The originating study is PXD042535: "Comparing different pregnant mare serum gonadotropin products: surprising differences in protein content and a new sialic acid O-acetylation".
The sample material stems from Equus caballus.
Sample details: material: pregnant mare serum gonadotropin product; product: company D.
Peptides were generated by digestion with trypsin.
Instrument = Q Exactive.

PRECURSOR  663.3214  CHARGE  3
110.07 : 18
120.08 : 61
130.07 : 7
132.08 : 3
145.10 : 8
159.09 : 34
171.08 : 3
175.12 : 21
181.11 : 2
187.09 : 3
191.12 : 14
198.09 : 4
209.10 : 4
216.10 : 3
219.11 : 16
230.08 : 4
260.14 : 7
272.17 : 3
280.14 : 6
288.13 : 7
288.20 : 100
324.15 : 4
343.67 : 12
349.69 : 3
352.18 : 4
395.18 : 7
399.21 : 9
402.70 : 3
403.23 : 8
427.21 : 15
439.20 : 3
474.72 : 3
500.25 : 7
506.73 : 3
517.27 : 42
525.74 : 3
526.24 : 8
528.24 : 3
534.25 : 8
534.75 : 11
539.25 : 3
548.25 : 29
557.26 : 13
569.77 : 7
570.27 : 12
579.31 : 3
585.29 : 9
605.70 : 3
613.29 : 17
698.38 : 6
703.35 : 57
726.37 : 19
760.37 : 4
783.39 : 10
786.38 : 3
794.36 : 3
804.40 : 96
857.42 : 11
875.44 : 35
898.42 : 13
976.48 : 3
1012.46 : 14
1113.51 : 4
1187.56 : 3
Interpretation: FAAHWLGDNTATWNDLR
Certainty: near certain, 99%
Molecular formula: C90H126N26O26
Error: +4.4 ppm
Intensity explained: 88%
Cleavages seen: 14 of 16
Protein: Maltase-glucoamylase (MGAM, A0A3Q2LDB5)
Protein positions: 649-665
Identified fragments:
ion	m/z
H immonium	110.07
F immonium	120.08
W immonium	159.09
y1	175.12
AH-CO internal	181.11
a2	191.12
NT-H2O internal	198.09
AH internal	209.10
NT internal	216.10
b2	219.11
DN internal	230.08
TW-CO internal	260.14
AAH internal	280.14
TW internal	288.13
y2	288.20
HW internal	324.15
y5-NH3(2+)	343.67
y5(2+)	352.18
AHW internal	395.18
a4	399.21
y6(2+)	402.70
y3	403.23
b4	427.21
y4-NH3	500.25
b9(2+)	506.73
y4	517.27
b10-H2O(2+)	548.25
b10(2+)	557.26
a5	585.29
b5	613.29
a6	698.38
y5	703.35
b6	726.37
b7	783.39
y6-H2O	786.38
y6	804.40
y7-H2O	857.42
y7	875.44
b8	898.42
y8	976.48
b9	1012.46
b10	1113.51